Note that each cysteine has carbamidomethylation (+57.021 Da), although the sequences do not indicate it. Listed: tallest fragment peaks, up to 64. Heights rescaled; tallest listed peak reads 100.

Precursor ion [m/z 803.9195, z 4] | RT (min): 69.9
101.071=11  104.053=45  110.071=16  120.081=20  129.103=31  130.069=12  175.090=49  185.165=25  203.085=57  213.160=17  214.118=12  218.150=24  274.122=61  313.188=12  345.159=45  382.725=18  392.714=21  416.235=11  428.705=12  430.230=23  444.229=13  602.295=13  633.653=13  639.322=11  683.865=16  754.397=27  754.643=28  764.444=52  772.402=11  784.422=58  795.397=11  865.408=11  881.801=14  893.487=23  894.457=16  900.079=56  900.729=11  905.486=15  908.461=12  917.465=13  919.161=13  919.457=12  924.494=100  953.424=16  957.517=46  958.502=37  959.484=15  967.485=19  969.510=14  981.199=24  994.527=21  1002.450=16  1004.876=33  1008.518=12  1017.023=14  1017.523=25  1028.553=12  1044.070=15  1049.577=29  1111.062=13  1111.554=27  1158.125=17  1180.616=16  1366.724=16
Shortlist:
* GAAPGHANTLGRPGVNFGGTTVMGVEPLHELR (60%)
Observed mass: 3211.649 Da
Identified fragments:
y_6 764.444
M immonium 104.053
y_9 1049.577
b_22(2+) 13C 1017.523
y_7 893.487
F immonium 120.081
b_21(2+) 967.485
y_6(2+) 382.725
y_10 1180.616
H immonium 110.071
b_22(2+) 1017.023
y_18-18(2+) 969.510
b_24(2+) 1111.062
b_22-17(2+) 1008.518
a_2 101.071

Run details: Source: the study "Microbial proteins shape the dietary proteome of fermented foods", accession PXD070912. Recorded for this sample: material: tempeh; extract: SDS lysate, S-Trap tryptic peptides. Proteins were cut into peptides with trypsin. Instrument = Orbitrap Exploris 480; fragmentation = HCD.